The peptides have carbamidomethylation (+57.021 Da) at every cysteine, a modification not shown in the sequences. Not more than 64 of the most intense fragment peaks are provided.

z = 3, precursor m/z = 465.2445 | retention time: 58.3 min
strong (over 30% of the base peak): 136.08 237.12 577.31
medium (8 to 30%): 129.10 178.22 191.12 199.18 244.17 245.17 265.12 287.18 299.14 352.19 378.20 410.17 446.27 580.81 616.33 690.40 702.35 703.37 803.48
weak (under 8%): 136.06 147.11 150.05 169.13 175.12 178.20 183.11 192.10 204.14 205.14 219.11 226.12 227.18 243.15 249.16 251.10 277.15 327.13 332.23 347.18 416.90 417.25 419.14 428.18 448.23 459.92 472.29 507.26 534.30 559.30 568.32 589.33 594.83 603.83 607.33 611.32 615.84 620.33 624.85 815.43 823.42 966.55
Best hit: YYTYLIMNKGK, 0.99
Molecular formula: C66H100N14O17S
Mass error: +0.4 ppm
Bond coverage: 10 of 10
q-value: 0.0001
Fragment ions:
- 129.10: y1-H2O
- 136.08: imm. Y
- 147.11: y1
- 204.14: y2
- 299.14: a2
- 327.13: b2
- 332.23: y3
- 378.20: internal TYL
- 410.17: b3-H2O
- 428.18: b3
- 446.27: y4
- 534.30: y9^2
- 577.31: y5
- 607.33: y10-NH3^2
- 615.84: y10^2
- 690.40: y6
- 803.48: y7
- 966.55: y8

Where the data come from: Organism of origin: Macaca mulatta. Proteolytic enzyme: trypsin. How were the spectra acquired? On Orbitrap Fusion Lumos, using HCD.